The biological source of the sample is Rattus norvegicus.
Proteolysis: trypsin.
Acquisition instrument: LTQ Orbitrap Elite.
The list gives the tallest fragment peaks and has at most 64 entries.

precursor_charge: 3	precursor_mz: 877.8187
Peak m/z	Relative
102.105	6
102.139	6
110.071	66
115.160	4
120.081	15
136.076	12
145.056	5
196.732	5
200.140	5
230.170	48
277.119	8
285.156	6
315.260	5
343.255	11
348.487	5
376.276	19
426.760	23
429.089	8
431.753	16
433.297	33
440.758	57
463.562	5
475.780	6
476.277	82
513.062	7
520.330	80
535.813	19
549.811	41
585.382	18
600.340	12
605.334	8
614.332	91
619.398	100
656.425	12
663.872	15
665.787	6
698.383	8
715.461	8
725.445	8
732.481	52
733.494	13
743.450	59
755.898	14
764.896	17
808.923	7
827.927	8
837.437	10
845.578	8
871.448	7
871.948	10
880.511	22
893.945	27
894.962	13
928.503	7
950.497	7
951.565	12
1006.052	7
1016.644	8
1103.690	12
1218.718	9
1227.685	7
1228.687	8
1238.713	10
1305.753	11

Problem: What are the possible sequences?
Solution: (tmt)-LLEASHAFEVSDSGNLIVSGK(tmt) (0.99)

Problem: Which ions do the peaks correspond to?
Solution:
y4: 619.398
b9++: 614.332
b7++: 476.277
y3: 520.330
immonium H: 110.071
b5: 743.450
b6++: 440.758
y5: 732.481
cleaved tag: 230.170
b8++: 549.811
y2: 433.297
b15++: 893.945
b6: 880.511
y1: 376.276
b3: 585.382
b12++: 764.896
b6-H2O++: 431.753
b10++: 663.872
immonium F: 120.081
b12-H2O++: 755.898
b4: 656.425
b1: 343.255
y5-NH3: 715.461
FE internal: 277.119
b11-H2O++: 698.383
b5-H2O: 725.445
GNL internal: 285.156
a1: 315.260

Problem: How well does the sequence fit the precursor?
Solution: m/z calculated: 877.8180. Resulting error: +0.8 ppm.

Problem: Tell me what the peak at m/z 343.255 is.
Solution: Ion b1 is the peak at m/z 343.255: the first residue (L), charge 1+.